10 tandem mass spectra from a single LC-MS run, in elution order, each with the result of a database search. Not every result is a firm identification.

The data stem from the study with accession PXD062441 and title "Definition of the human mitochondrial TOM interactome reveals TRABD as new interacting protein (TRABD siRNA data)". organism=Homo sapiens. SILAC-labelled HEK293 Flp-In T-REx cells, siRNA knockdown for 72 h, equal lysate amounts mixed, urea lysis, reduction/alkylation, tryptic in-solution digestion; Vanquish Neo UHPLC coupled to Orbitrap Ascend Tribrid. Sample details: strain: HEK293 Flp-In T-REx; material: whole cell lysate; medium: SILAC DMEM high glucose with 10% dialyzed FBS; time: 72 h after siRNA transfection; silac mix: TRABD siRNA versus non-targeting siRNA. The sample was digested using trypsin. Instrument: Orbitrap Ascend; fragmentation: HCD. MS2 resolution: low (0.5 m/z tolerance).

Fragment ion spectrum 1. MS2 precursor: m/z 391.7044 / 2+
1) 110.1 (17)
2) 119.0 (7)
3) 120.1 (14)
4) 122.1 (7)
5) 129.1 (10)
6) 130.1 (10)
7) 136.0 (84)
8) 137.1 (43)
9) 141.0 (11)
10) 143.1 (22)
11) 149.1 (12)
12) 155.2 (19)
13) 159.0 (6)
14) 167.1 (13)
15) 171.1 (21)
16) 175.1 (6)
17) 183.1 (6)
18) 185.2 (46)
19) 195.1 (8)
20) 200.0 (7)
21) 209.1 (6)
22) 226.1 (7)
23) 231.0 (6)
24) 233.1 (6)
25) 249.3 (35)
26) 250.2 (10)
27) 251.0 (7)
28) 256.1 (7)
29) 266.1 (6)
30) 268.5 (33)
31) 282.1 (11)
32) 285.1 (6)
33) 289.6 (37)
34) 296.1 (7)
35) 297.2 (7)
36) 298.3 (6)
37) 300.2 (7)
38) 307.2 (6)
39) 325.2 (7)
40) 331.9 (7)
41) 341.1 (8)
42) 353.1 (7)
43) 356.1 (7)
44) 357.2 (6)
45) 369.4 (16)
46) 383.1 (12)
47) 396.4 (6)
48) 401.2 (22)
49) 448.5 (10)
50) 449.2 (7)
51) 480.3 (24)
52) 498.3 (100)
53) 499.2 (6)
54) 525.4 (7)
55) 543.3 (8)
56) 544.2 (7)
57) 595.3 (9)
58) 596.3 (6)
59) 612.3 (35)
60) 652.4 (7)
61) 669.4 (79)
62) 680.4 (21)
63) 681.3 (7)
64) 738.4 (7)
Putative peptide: LGNPTDR[Label:13C(6)15N(4)]
Probability correct: 99%
Other possibilities: nothing close
Modified residues: a heavy SILAC label on R7
Formula: C25[13C]6H53N7[15N]4O12
Precursor error: -2.0 ppm
Intensity explained: 39%
Cleavages seen: 6 of 6
Protein: Vesicle-associated membrane protein-associated protein B/C (VAPB, O95292)
Order not shown by the fragments: none
Peak annotations: {"143.1": "a2", "167.1": "y1-H2O", "171.1": "b2", "185.2": "y1", "282.1": "y2-H2O", "285.1": "b3", "300.2": "y2", "401.2": "y3", "480.3": "y4-H2O", "498.3": "y4", "499.2": "y4 iso1", "595.3": "y5-NH3", "612.3": "y5", "669.4": "y6"}

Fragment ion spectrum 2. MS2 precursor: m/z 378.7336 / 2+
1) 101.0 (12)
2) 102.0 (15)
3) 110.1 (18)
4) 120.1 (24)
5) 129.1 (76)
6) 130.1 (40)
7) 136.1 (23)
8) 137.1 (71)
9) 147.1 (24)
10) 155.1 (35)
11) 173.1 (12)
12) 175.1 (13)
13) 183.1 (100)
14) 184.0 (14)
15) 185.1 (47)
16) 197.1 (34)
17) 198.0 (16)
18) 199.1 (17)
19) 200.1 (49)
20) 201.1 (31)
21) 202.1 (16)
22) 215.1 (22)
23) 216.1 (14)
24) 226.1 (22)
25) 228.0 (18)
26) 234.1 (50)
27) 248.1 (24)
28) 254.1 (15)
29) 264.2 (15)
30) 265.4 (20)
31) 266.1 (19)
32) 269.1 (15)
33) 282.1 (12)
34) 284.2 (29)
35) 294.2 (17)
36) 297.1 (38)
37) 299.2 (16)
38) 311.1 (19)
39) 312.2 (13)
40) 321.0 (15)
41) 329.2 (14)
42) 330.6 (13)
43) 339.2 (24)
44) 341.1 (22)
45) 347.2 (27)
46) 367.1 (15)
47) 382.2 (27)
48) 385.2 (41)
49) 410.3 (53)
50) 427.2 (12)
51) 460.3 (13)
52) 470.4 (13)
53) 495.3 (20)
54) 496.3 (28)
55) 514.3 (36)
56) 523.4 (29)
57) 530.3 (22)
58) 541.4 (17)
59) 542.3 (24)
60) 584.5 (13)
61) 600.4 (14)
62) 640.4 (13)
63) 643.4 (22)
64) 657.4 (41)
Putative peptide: [Carbamidomethyl]-AAPILSK
Probability correct: 55%
Other possibilities: PKSPLSK, probability 25%
More than one peptide fits the precursor and some of the fragments.
Peak annotations, taking the likeliest candidate: {"101.0": "a1", "129.1": "b1", "147.1": "y1", "200.1": "b2", "234.1": "y2", "269.1": "a3", "297.1": "b3", "329.2": "y3-H2O", "347.2": "y3", "410.3": "b4", "460.3": "y4", "523.4": "b5"}

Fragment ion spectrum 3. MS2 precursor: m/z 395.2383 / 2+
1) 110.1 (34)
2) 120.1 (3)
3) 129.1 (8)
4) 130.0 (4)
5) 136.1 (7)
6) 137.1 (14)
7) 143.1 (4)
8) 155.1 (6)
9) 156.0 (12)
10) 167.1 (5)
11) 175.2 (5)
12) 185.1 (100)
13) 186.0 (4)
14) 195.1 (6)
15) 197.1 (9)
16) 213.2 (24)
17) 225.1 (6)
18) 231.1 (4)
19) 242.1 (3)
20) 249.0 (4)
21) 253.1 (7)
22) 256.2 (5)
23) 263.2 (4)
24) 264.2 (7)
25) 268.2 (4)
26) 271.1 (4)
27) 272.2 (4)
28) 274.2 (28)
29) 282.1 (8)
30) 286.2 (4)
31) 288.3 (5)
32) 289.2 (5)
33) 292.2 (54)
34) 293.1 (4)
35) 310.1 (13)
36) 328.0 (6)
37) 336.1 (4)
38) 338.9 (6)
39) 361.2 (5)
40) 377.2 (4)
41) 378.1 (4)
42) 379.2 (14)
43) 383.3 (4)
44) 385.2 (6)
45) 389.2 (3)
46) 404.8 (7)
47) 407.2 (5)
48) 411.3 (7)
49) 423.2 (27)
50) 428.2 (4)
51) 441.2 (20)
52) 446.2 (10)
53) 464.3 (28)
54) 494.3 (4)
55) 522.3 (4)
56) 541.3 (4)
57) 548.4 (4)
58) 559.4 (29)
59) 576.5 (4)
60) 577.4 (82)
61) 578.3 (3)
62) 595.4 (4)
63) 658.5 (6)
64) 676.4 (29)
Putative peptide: LVIGDHK[Label:13C(6)15N(2)]
Probability correct: 99%
Other possibilities: nothing close
Modified residues: a heavy SILAC label on K7
Formula: C29[13C]6H60N8[15N]2O10
Precursor error: -1.9 ppm
Intensity explained: 62%
Cleavages seen: 6 of 6
Protein: Small acidic protein (SMAP, O00193)
Order not shown by the fragments: none
Peak annotations: {"110.1": "imm. H", "137.1": "y1-H2O", "155.1": "y1", "185.1": "a2", "195.1": "b2-H2O", "213.2": "b2", "274.2": "y2-H2O", "292.2": "y2", "383.3": "b4", "389.2": "y3-H2O", "407.2": "y3", "446.2": "y4-H2O", "464.3": "y4", "559.4": "y5-H2O", "577.4": "y5", "578.3": "y5 iso1", "658.5": "y6-H2O", "676.4": "y6"}

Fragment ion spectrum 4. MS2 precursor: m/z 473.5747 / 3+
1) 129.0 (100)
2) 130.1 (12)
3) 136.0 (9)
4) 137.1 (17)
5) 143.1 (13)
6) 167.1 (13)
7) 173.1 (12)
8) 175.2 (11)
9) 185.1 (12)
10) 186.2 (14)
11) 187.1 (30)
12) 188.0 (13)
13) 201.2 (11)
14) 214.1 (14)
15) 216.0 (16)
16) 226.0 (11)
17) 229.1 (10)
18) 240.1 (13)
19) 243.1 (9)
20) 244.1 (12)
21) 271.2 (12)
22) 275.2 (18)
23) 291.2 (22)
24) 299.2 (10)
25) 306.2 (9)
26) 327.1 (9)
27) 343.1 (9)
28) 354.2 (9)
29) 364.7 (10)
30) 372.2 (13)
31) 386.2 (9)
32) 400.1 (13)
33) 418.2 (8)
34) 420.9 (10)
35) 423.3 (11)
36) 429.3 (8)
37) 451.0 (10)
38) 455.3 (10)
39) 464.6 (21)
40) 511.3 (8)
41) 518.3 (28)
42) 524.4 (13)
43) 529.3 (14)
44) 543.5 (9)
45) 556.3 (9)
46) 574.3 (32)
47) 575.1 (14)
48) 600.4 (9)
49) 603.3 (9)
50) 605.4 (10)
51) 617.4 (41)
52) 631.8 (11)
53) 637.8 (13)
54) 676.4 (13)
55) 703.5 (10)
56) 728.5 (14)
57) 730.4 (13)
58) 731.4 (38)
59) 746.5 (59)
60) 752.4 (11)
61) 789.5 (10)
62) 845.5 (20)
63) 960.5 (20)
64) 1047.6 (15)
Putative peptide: [Carbamidomethyl]-VGGTSDVEVNEKK
Probability correct: 90%
Other possibilities: nothing close
Modified residues: carbamidomethylation on the N-terminus
Formula: C58H99N17O24
Precursor error: -1.8 ppm
Intensity explained: 44%
Cleavages seen: 10 of 12
Protein: 60 kDa heat shock protein, mitochondrial (HSPD1, P10809)
Order not shown by the fragments: N10-E11
Peak annotations: {"129.0": "a1 or y1-H2O", "186.2": "a2", "214.1": "b2", "271.2": "b3", "275.2": "y2", "372.2": "b4", "423.3": "y7++", "518.3": "y4", "524.4": "y9++", "556.3": "b6-H2O", "574.3": "b6", "600.4": "y5-NH3", "603.3": "y11++", "617.4": "y5", "631.8": "y12++", "746.5": "y6", "845.5": "y7", "960.5": "y8", "1047.6": "y9"}

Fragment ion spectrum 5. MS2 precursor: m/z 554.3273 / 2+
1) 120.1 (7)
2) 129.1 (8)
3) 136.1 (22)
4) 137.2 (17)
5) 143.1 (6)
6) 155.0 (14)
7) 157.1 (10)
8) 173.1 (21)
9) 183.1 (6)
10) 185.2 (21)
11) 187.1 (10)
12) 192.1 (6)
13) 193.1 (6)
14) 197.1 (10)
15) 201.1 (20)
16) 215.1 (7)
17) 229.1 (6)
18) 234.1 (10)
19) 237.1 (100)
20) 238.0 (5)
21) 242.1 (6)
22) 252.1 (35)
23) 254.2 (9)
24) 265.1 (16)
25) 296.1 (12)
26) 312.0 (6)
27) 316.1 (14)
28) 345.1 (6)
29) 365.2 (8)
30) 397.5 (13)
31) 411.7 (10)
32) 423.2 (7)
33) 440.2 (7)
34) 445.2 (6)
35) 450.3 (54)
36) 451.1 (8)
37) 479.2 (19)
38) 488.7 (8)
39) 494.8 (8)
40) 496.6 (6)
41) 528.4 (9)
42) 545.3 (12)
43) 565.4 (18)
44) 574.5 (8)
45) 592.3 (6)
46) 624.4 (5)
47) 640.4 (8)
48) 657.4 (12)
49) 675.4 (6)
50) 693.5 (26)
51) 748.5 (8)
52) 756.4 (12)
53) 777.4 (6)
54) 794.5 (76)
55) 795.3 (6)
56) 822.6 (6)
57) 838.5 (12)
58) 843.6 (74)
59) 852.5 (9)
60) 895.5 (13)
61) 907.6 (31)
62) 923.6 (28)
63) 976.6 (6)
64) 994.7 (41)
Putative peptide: LSLTQDPVVK[Label:13C(6)15N(2)]
Probability correct: 99%
Other possibilities: nothing close
Modified residues: a heavy SILAC label on K10
Formula: C43[13C]6H86N10[15N]2O16
Precursor error: -2.4 ppm
Intensity explained: 37%
Cleavages seen: 8 of 9
Protein: Heat shock 70 kDa protein 4L (HSPA4L, O95757)
Order not shown by the fragments: P7-V8
Peak annotations: {"155.0": "y1", "173.1": "a2", "183.1": "b2-H2O", "201.1": "b2", "254.2": "y2", "296.1": "b3-H2O", "450.3": "y4", "451.1": "y4 iso1", "545.3": "prec-H2O++", "565.4": "y5", "640.4": "b6-H2O", "675.4": "y6-H2O", "693.5": "y6", "777.4": "y7-NH3", "794.5": "y7", "907.6": "y8", "976.6": "y9-H2O", "994.7": "y9"}

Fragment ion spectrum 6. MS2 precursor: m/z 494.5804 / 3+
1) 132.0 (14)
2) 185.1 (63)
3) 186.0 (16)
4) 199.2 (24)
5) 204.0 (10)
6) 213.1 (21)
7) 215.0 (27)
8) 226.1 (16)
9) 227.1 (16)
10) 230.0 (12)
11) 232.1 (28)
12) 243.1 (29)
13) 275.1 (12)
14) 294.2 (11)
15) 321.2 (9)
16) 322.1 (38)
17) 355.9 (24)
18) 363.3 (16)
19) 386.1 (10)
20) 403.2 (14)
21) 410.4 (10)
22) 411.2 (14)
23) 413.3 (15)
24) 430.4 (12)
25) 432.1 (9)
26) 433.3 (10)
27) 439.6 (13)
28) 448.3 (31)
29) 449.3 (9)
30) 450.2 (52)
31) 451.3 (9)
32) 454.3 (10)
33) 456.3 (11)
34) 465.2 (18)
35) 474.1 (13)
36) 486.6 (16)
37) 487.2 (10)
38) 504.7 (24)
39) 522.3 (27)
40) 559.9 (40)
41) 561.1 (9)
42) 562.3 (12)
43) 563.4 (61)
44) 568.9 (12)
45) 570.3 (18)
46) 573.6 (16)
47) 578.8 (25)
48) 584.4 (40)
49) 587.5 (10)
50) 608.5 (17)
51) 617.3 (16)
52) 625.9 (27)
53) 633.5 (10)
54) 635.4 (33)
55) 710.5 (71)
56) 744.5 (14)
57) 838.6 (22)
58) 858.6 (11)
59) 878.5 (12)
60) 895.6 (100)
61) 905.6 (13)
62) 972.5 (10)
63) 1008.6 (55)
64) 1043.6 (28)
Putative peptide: AC[Carbamidomethyl]NQLGQFLQHR[Label:13C(6)15N(4)]
Probability correct: 99%
Other possibilities: nothing close
Modified residues: carbamidomethylation on C2 and a heavy SILAC label on R12
Formula: C56[13C]6H98N18[15N]4O18S
Precursor error: -2.6 ppm
Intensity explained: 45%
Cleavages seen: 10 of 11
Order not shown by the fragments: A1-C2
Peak annotations: {"185.1": "y1", "232.1": "b2", "322.1": "y2", "355.9": "y5++", "433.3": "y3-NH3", "448.3": "y7++", "450.2": "y3", "451.3": "y3 iso1", "563.4": "y4", "568.9": "y9++", "570.3": "b5-NH3", "625.9": "y10++", "710.5": "y5", "838.6": "y6", "878.5": "y7-NH3", "895.6": "y7", "1008.6": "y8"}

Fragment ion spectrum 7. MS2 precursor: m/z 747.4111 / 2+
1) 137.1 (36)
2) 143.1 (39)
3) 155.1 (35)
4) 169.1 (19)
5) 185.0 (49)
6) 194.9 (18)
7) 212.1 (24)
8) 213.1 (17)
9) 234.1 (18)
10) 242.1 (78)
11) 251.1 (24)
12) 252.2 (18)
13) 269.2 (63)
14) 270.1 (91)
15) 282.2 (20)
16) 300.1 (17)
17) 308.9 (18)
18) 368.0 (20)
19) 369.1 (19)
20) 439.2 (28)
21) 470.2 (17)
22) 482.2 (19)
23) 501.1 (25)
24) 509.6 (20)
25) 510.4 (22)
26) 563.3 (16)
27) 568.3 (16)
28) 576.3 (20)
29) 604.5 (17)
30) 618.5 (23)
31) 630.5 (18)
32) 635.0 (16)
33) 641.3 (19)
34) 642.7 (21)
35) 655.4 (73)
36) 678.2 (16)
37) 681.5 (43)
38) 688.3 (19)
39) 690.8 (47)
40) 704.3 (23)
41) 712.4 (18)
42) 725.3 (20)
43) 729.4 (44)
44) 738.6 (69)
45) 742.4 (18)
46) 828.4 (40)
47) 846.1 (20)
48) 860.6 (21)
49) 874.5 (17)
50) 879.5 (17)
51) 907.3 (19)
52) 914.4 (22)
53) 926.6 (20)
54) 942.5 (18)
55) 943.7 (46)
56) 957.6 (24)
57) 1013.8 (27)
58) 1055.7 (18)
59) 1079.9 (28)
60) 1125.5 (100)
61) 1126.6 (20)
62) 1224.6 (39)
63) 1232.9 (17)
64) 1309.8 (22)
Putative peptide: IATEK[Label:13C(6)15N(2)]DFLEAVNK[Label:13C(6)15N(2)]
Probability correct: 99%
Other possibilities: nothing close
Modified residues: a heavy SILAC label on K5 and a heavy SILAC label on K13
Formula: C54[13C]12H108N12[15N]4O22
Precursor error: -2.1 ppm
Intensity explained: 34%
Cleavages seen: 9 of 12
Protein: 26S proteasome regulatory subunit 7 (PSMC2, P35998)
Order not shown by the fragments: T3-K5, A10-V11
Peak annotations: {"137.1": "y1-H2O", "155.1": "y1", "185.0": "b2", "251.1": "y2-H2O", "269.2": "y2", "439.2": "y4", "568.3": "y5", "655.4": "y11++", "681.5": "y6", "690.8": "y12++", "738.6": "prec-H2O++", "828.4": "y7", "926.6": "b8", "943.7": "y8", "1055.7": "b9", "1309.8": "y11"}

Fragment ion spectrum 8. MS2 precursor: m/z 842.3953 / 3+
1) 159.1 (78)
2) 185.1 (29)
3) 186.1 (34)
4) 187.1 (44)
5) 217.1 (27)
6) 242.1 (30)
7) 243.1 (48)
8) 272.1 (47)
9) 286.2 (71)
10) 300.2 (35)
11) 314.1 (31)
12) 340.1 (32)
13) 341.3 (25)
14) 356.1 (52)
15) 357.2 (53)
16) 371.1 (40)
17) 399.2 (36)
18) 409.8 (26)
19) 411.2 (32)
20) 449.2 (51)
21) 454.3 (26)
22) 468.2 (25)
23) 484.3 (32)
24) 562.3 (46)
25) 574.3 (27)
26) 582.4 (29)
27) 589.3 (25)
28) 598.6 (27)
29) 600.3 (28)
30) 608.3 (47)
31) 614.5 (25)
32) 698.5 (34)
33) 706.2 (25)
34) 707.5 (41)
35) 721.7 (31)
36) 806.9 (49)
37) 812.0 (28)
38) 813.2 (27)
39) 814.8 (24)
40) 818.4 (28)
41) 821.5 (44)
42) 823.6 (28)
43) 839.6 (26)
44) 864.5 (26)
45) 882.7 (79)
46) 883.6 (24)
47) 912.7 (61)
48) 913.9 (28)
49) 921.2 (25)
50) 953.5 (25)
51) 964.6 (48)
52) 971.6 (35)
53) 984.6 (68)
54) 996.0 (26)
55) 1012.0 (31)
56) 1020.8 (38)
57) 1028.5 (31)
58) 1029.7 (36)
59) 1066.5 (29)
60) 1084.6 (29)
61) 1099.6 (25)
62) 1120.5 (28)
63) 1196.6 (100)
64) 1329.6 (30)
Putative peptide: ANIVAYHDSIMNPDYNVEFFR[Label:13C(6)15N(4)]
Probability correct: 99%
Other possibilities: nothing close
Modified residues: a heavy SILAC label on R21
Formula: C108[13C]6H163N25[15N]4O34S
Precursor error: -3.2 ppm
Intensity explained: 25%
Cleavages seen: 10 of 20
Protein: SUMO-activating enzyme subunit 2 (UBA2, Q9UBT2)
Order not shown by the fragments: A1-N2, I3-S9, M11-N12, E18-F20
Peak annotations: {"185.1": "y1", "186.1": "b2", "608.3": "y4", "614.5": "b6-H2O", "707.5": "y5", "721.7": "y11++", "821.5": "y6", "953.5": "b9-H2O", "971.6": "b9", "984.6": "y7", "1066.5": "b10-H2O", "1084.6": "b10", "1099.6": "y8", "1196.6": "y9", "1329.6": "b12"}

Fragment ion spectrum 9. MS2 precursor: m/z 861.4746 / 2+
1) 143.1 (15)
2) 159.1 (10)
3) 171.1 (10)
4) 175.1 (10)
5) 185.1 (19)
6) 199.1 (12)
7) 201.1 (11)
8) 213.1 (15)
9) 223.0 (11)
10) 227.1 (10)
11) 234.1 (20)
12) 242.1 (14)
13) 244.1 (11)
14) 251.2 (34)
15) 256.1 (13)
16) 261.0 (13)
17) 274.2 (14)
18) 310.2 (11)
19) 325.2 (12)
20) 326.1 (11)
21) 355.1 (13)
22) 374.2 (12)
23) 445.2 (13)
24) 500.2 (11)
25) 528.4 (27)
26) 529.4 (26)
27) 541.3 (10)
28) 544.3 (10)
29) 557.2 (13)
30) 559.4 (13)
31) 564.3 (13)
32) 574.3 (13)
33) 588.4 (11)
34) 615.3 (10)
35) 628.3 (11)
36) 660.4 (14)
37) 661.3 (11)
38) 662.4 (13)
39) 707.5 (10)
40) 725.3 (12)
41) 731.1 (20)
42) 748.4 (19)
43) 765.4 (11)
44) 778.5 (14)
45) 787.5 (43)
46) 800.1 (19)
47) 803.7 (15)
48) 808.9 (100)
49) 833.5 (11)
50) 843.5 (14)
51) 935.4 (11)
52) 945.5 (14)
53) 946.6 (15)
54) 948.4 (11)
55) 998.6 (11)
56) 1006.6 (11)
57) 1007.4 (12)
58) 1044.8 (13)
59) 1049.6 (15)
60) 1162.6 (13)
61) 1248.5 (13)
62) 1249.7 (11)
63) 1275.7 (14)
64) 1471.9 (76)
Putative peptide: LHPVILASIVDSYER[Label:13C(6)15N(4)]
Probability correct: 99%
Other possibilities: nothing close
Modified residues: a heavy SILAC label on R15
Formula: C72[13C]6H126N16[15N]4O23
Precursor error: -2.4 ppm
Intensity explained: 19%
Cleavages seen: 7 of 14
Protein: Eukaryotic translation initiation factor 3 subunit F (EIF3F, O00303)
Order not shown by the fragments: L1-H2, P3-V4, A7-I9, V10-D11, S12-E14
Peak annotations: {"185.1": "y1", "251.2": "b2", "564.3": "y4", "778.5": "y6", "1049.6": "y9", "1162.6": "y10", "1275.7": "y11", "1471.9": "y13"}

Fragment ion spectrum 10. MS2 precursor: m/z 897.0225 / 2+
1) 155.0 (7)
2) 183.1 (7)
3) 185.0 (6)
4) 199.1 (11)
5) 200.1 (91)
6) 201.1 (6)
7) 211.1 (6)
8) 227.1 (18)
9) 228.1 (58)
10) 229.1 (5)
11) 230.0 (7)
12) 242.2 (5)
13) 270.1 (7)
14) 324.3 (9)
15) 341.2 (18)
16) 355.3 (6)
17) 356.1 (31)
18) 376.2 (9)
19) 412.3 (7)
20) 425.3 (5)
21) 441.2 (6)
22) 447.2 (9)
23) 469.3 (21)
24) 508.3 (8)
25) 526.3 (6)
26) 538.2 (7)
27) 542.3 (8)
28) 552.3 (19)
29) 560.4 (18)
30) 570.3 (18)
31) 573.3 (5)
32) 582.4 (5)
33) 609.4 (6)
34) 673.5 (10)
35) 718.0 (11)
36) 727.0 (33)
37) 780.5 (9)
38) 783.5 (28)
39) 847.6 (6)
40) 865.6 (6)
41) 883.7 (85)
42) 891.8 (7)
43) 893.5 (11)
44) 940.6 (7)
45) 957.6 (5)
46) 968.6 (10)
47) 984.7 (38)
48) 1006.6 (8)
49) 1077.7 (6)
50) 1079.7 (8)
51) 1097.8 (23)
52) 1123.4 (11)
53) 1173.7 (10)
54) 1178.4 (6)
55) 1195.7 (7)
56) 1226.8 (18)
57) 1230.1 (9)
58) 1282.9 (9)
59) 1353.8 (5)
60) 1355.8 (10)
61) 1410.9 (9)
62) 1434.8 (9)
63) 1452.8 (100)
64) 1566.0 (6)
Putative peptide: [Carbamidomethyl]-GLLPEELTPLILATQK
Probability correct: 70%
Other possibilities: nothing close
Peak annotations: {"200.1": "a2", "228.1": "b2", "324.3": "b3-NH3", "341.2": "b3", "376.2": "y3", "447.2": "y4", "560.4": "y5", "673.5": "y6", "718.0": "y13-H2O++", "727.0": "y13++", "783.5": "y14++", "865.6": "y8-H2O", "883.7": "y8", "893.5": "b8-NH3", "984.7": "y9", "1079.7": "y10-H2O", "1097.8": "y10", "1226.8": "y11", "1355.8": "y12", "1434.8": "y13-H2O", "1452.8": "y13", "1566.0": "y14"}